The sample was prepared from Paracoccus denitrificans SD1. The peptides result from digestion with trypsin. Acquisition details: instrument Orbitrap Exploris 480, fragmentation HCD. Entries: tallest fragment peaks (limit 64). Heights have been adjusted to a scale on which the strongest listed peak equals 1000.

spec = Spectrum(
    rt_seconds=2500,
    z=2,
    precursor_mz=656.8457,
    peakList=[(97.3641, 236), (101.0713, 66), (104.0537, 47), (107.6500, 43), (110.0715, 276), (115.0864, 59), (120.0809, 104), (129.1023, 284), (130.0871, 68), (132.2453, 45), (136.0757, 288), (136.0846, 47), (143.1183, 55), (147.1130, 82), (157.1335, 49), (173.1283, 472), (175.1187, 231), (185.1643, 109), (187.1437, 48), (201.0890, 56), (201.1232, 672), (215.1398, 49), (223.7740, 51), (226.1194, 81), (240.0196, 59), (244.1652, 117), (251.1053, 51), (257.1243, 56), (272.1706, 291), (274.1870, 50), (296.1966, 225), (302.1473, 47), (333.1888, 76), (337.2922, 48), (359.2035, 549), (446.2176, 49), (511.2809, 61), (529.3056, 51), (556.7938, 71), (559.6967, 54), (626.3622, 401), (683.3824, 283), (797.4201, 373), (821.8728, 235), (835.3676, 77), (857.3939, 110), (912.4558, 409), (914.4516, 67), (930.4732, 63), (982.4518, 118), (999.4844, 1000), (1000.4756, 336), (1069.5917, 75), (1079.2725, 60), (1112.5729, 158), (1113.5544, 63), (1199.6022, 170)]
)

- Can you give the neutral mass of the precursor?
  A neutral mass of 1311.677 Da follows from (m/z − 1.00728) × 2.

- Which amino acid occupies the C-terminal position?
  Arginine, written R.

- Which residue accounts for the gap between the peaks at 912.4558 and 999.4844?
  Measured gap 87.0286 versus residue mass 87.0320: a match to serine (S).

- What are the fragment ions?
  y1 +R at 175.1187 | y2 +P at 272.1706 | y3 +S at 359.2035 | y5 +GL at 529.3056 | y6 +P at 626.3622 | y7 +G at 683.3824 | y8 +N at 797.4201 | y9 +D at 912.4558 | y10 +S at 999.4844 | y11 +I at 1112.5729 | y11++ at 556.7938 | y12 +S at 1199.6022 | b2 +LS at 201.1232 | y7-H2O++ at 333.1888 | y10-NH3 at 982.4518 | b3-H2O at 296.1966 | a2 at 173.1283

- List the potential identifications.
  LSISDNGPGLSPR 0.99

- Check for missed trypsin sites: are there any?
  No, none.

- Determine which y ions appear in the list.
  y1, y2, y3, y5, y6, y7, y8, y9, y10, y11 and y12.